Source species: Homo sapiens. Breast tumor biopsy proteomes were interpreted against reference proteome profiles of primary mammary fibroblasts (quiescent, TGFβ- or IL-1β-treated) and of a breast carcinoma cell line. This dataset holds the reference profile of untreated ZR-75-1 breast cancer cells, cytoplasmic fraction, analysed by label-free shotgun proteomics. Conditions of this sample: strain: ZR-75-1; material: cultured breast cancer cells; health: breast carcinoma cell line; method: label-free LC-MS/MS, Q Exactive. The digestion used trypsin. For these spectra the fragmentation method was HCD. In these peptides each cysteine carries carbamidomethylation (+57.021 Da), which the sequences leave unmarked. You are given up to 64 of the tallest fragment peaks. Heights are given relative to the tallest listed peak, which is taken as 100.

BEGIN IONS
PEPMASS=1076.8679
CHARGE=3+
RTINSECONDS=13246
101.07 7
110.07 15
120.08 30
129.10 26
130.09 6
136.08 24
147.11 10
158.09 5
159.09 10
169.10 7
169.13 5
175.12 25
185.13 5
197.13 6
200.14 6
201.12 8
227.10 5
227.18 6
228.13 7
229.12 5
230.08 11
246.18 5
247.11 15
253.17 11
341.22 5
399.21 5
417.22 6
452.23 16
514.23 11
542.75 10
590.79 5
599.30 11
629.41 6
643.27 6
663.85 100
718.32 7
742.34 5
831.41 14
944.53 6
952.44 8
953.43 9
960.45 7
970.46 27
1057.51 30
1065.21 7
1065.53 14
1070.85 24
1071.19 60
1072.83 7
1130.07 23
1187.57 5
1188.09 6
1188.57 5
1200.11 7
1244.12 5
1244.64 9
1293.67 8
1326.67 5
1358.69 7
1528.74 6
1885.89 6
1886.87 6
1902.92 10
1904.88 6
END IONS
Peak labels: y1 175.12; y3 452.23; y5 718.32; y6 831.41; y7 960.45; y8 1057.51; y10(2+) 663.85; y18(2+) 1130.07; y19(2+) 1187.57; y20(2+) 1244.12; y21(2+) 1293.67; b3 399.21; b4 514.23; b5 643.27; b6 742.34; b8 970.46; b9(2+) 542.75; b10(2+) 599.30; b16 1902.92; y1-NH3 158.09; b8-H2O 952.44; b8-NH3 953.43; b10-NH3(2+) 590.79; b16-NH3 1885.89; a1 101.07; prec-H2O(3+) 1070.85; prec-NH3(3+) 1071.19; internal LA 185.13; internal NL-CO 200.14; internal EV-CO 201.12; internal PE 227.10; internal LL 227.18; internal NL 228.13; internal EV 229.12; internal NLL 341.22; H immonium 110.07; F immonium 120.08; Y immonium 136.08
Rank 1: QNRDEVLDNLLAFVCDIRPEIHENYR (firm)
Modified residues: only the fixed ones; Elemental formula: C139H218N42O45S; Share of listed intensity explained: 72%; Bonds covered: 15 of 25; Organism: Homo sapiens; Order not fixed by the main ion series: Q1-R3, L11-D16, I17-R18, H22-E23, N24-Y25